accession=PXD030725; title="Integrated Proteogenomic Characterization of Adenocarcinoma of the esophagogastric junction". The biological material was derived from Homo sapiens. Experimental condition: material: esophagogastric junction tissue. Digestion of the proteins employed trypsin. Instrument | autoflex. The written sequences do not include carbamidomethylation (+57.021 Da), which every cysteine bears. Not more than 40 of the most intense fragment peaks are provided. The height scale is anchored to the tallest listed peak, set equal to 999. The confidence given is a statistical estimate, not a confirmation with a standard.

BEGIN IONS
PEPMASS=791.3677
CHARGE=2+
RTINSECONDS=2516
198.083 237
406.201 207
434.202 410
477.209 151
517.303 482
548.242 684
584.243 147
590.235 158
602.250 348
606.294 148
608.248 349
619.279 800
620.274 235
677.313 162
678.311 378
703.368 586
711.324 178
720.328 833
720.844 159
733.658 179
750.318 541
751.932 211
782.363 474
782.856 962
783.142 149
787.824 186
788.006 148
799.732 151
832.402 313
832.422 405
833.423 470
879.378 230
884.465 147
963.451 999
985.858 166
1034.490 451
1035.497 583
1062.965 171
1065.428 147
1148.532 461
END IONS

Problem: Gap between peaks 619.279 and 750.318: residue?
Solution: The separation is 131.039, consistent with methionine (M) at residue mass 131.040.

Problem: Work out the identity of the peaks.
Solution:
ion	m/z
y4+	517.30
y6+ +DA	703.37
y7+ +E	832.42
y8+ +M	963.45
y9+ +A	1034.49
y10+ +N	1148.53
y13++ +SGF	720.33
b5+	434.20
b6+ +N	548.24
b7+ +A	619.28
b8+ +M	750.32
b11+ +EDA	1065.43
y13-H2O++	711.32
b7-NH3+	602.25
precursor-H2O++	782.36
precursor-NH3++	782.86
y9+ isotope	1035.50

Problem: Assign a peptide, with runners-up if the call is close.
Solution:
1. AASGFNAMEDAQTLR, confident

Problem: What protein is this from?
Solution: Annexin A4 (ANXA4, P09525), residues 10 to 24.

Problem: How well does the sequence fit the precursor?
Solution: Against the calculated m/z of 791.3699, the error is -2.8 ppm.

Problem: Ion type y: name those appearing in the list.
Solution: y4, y6, y7, y8, y9, y10 and y13.

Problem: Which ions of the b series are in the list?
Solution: b5, b6, b7, b8 and b11.